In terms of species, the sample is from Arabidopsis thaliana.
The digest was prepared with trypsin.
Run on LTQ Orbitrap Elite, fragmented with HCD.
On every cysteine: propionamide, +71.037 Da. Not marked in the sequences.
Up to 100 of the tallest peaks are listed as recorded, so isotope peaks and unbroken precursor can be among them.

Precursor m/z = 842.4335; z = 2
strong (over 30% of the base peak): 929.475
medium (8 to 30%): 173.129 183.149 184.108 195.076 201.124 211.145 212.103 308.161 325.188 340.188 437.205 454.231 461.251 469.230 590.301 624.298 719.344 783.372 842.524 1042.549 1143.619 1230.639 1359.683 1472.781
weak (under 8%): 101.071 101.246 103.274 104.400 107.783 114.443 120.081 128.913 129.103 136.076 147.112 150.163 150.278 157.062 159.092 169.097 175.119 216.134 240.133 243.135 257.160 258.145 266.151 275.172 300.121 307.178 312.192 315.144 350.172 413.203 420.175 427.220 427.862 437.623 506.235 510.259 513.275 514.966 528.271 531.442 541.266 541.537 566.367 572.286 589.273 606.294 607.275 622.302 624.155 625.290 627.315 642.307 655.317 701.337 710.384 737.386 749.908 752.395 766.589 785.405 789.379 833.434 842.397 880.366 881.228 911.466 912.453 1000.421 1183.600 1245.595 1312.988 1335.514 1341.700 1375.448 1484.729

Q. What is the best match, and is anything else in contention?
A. NPLESTIPLEEWQK
Confidence in the match: 99%

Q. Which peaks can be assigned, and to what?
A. 101.07 imm(Q) | 129.10 y1-H2O+ | 147.11 y1+ | 159.09 imm(W) | 183.15 PL-CO internal | 184.11 a2+ | 195.08 b2-NH3+ | 211.15 PL internal | 212.10 b2+ | 243.14 LE internal | 257.16 y2-H2O+ | 258.15 y2-NH3+ | 275.17 y2+ | 307.18 b3-H2O+ | 308.16 b3-NH3+ | 312.19 TIP internal | 315.14 WQ internal | 325.19 b3+ | 340.19 PLE internal | 427.22 PLES internal | 437.21 b4-NH3+ | 454.23 b4+ | 461.25 y3+ | 469.23 PLEE internal | 513.28 y8-NH3++ | 528.27 PLEST internal | 541.27 b5+ | 572.29 y4-H2O+ | 590.30 y4+ | 624.30 b6-H2O+ | 625.29 b6-NH3+ | 642.31 b6+ | 701.34 y5-H2O+ | 719.34 y5+ | 737.39 b7-H2O+ | 783.37 PLEEWQ internal | 785.41 y13++ | 833.43 precursor-H2O++ | 911.47 y7-H2O+ | 912.45 y7-NH3+ | 929.48 y7+ | 1042.55 y8+ | 1143.62 y9+ | 1230.64 y10+ | 1359.68 y11+ | 1472.78 y12+

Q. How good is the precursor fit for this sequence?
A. Taking 842.4331 as the calculated m/z, the error equals +0.5 ppm.

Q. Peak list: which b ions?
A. b2, b3, b4, b5 and b6.

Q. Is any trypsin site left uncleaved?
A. Missed cleavages: none.